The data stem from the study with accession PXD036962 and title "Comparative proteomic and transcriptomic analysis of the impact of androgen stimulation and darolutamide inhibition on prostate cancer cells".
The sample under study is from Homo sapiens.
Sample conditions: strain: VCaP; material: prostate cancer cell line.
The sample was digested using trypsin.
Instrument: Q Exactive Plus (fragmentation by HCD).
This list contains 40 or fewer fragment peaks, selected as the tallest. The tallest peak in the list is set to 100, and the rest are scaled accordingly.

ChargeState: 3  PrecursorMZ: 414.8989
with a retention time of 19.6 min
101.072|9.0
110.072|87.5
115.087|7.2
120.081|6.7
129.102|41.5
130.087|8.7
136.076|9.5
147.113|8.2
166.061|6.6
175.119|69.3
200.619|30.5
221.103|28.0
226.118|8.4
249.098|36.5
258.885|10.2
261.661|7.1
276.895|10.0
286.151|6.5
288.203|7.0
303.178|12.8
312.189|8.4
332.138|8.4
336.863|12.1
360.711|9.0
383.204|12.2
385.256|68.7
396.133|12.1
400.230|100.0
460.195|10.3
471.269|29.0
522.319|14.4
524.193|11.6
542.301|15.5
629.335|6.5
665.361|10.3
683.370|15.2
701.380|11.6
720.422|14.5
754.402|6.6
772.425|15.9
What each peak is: {"175.119": "y1", "303.178": "y2", "400.230": "y3", "200.619": "y3 2+", "471.269": "y4", "542.301": "y5", "629.335": "y6", "701.380": "b7", "772.425": "b8", "286.151": "y2-NH3", "383.204": "y3-NH3", "683.370": "b7-H2O", "754.402": "b8-H2O", "226.118": "internal PQ", "101.072": "Q immonium"}
First choice: KPLTSSSAAPQR, confident, 99%
Elemental formula: C52H91N17O18 | Mass error: +1.7 ppm | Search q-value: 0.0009 | Protein's organism: Homo sapiens | Measured neutral mass: 1241.675 Da | Residues the ladder does not order: K1-S6